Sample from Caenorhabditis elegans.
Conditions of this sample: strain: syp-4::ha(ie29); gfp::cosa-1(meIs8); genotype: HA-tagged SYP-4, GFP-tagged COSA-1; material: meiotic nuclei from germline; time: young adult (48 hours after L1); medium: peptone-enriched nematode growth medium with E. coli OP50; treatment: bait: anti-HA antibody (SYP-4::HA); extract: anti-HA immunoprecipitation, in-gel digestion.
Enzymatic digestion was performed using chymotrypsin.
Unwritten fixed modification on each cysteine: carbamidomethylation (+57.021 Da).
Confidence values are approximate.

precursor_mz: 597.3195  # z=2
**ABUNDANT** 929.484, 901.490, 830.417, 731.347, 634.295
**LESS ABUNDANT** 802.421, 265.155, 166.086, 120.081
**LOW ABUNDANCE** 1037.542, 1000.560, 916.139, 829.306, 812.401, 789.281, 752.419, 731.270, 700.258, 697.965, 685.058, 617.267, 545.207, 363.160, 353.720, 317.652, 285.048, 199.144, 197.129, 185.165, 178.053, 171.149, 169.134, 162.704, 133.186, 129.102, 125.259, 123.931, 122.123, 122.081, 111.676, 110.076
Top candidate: RSAGFDPVVVF
Confidence: confident, 99%
PTMs: none | Molecular formula: C56H84N14O15 | Precursor error: +0.3 ppm | Backbone bonds with an ion: 5 of 10 | Source protein: RAP domain-containing protein (fask-1, Q17532) | Position in protein: 568-578 | Precursor neutral mass: 1192.624 Da | Termini: one end was not made by the enzyme
Explained peaks: {"120.081": "immonium F", "166.086": "y1", "169.134": "internal-PV-CO", "171.149": "internal-VV-CO", "197.129": "internal-PV", "199.144": "internal-VV", "265.155": "y2", "317.652": "b6++", "617.267": "b6-NH3", "634.295": "b6", "731.347": "b7", "802.421": "a8", "812.401": "b8-H2O", "830.417": "b8", "901.490": "a9", "929.484": "b9"}